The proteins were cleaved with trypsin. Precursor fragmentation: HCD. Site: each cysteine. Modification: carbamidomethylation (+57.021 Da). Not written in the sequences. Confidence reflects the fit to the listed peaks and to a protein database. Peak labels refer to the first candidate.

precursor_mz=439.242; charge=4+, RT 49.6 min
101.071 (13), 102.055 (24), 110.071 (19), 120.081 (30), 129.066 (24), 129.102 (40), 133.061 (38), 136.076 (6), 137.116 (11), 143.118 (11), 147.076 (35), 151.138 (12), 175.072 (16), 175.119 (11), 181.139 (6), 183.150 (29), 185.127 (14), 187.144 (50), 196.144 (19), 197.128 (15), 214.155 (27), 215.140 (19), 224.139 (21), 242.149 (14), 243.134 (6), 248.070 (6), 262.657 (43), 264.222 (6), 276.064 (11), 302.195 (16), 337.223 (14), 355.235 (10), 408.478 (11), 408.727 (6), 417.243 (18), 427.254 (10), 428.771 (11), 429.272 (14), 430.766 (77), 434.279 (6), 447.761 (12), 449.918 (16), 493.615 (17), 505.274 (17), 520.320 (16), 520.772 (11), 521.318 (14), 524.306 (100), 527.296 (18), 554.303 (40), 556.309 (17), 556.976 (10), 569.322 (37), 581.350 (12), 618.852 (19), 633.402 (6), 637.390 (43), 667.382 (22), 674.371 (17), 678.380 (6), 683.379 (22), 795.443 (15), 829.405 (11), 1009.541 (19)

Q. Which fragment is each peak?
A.
| m/z | ion |
|---|---|
| 101.07 | Imm-Q |
| 102.06 | Imm-E |
| 110.07 | Imm-H |
| 147.08 | a2 |
| 175.07 | b2 |
| 175.12 | y1 |
| 417.24 | y3 |
| 447.76 | y7++ |
| 493.62 | y12+++ |
| 505.27 | y8++ |
| 527.30 | y13+++ |
| 554.30 | y4 |
| 556.31 | y14+++ |
| 569.32 | y9++ |
| 618.85 | y10++ |
| 667.38 | y5 |
| 674.37 | y11-H2O++ |
| 683.38 | y11++ |
| 795.44 | y6 |
| 1009.54 | y8 |

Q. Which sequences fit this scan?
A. SSTLEVKDVQLHLER
Est. probability: 99%

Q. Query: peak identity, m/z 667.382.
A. m/z 667.382 is due to y5, that is, the last 5 residues (LHLER), charge 1+.

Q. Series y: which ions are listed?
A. y1, y3, y4, y5, y6, y7, y8, y9, y10, y11, y12, y13 and y14.

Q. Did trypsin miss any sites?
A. Missed cleavage count: 1; located after K7.